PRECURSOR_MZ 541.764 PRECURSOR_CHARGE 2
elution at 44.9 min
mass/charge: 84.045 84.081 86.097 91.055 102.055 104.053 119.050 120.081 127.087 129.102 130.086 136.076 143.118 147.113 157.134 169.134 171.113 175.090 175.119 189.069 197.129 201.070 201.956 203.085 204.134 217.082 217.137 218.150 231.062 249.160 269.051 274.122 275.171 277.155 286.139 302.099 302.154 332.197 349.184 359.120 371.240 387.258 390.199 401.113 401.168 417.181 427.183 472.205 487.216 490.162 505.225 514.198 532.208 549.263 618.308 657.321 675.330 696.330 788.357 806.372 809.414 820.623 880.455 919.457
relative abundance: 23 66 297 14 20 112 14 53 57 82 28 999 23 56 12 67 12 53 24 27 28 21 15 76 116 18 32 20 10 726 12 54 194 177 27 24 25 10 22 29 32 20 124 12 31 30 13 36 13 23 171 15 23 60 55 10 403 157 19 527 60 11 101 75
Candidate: YLMGIDDAGK 99%
Theoretical neutral mass: 1081.5114 Da; Backbone bonds with an ion: 9 of 9; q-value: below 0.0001
Interpreted peaks:
m/z 147.113: y1
m/z 204.134: y2
m/z 275.171: y3
m/z 390.199: y4
m/z 505.225: y5
m/z 618.308: y6
m/z 675.330: y7
m/z 806.372: y8
m/z 919.457: y9
m/z 277.155: b2
m/z 129.102: y1-18
m/z 130.086: y1-17
m/z 487.216: y5-18
m/z 657.321: y7-18
m/z 788.357: y8-18
m/z 249.160: a2
m/z 143.118: internal-GI-28
m/z 171.113: internal-GI
m/z 189.069: internal-MG
m/z 231.062: internal-DD
m/z 286.139: internal-GID
m/z 302.099: internal-DDA
m/z 302.154: internal-LMG
m/z 359.120: internal-DDAG
m/z 401.168: internal-GIDD
m/z 417.181: internal-MGID
m/z 84.081: K-17 immonium
m/z 86.097: L/I immonium
m/z 104.053: M immonium
m/z 136.076: Y immonium

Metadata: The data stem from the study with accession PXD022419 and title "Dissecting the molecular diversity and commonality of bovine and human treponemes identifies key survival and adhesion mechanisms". Sample conditions: organism: Treponema phagedenis; material: cell pellet. Enzymatic digestion was performed using trypsin. The mass spectrometer was Q Exactive.